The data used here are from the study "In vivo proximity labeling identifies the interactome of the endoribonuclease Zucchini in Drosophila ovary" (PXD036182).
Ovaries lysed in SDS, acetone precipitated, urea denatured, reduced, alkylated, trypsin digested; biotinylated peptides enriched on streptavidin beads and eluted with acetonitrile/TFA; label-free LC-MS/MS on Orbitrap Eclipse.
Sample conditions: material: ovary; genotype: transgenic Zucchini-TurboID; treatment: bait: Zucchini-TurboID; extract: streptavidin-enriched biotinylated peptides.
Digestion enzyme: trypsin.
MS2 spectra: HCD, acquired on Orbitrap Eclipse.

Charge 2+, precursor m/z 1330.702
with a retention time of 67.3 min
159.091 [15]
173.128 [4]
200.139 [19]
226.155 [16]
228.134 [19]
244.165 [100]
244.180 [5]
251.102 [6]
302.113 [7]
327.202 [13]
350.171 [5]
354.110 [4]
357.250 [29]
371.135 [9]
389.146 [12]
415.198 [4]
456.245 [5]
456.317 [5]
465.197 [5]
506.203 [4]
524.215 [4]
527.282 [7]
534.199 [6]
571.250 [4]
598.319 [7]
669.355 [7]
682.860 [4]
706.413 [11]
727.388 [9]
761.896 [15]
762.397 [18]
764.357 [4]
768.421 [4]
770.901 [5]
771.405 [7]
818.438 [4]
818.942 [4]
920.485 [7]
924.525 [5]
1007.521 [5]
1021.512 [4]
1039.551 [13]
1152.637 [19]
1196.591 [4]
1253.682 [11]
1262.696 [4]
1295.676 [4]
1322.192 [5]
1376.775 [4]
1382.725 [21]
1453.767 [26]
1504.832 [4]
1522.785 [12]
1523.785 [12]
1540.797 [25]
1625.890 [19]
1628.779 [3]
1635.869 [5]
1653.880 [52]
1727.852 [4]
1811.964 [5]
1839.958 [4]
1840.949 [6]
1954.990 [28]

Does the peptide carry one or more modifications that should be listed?
No reportable modification.

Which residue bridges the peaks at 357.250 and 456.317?
A gap of 99.067 fits valine (V), residue mass 99.068.

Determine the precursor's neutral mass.
The expression (m/z − 1.00728) × 2 evaluates to 2659.389 Da.

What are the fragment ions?
y2: 244.165
y3: 357.250
y4: 456.317
y6: 706.413
y8: 1007.521
b2: 228.134
b3: 327.202
b4: 456.245
b5: 527.282
b6: 598.319
b7: 669.355
b8: 768.421
b9: 924.525
b10: 1039.551
b11: 1152.637
b12: 1253.682
b13: 1382.725
b14: 1453.767
b14^2+: 727.388
b15: 1540.797
b15^2+: 770.901
b16: 1653.880
b17: 1839.958
b17^2+: 920.485
b18: 1954.990
b19^2+: 1021.512
y2-H2O: 226.155
b13-H2O^2+: 682.860
b15-H2O: 1522.785
b15-H2O^2+: 761.896
b16-H2O: 1635.869
b16-H2O^2+: 818.438
a2: 200.139
a16: 1625.890
a17: 1811.964
p-NH3^2+: 1322.192
internal SY: 251.102
internal WD: 302.113
internal SYV: 350.171
internal WDS-H2O: 371.135
internal WDS: 389.146
internal IWD: 415.198
internal DSYV: 465.197
immonium W: 159.091
b15-H2O^2+ iso1: 762.397
b15^2+ iso1: 771.405
b16-H2O^2+ iso1: 818.942
b15-H2O iso1: 1523.785
b17 iso1: 1840.949

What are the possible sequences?
NIVEAAAVRDITEASIWDSYVLPK
Confidence: very high

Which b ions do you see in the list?
b2, b3, b4, b5, b6, b7, b8, b9, b10, b11, b12, b13, b14, b15, b16, b17, b18 and b19.

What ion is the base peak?
The m/z 244.165 peak is y2, meaning the last 2 residues (PK), charge 1+.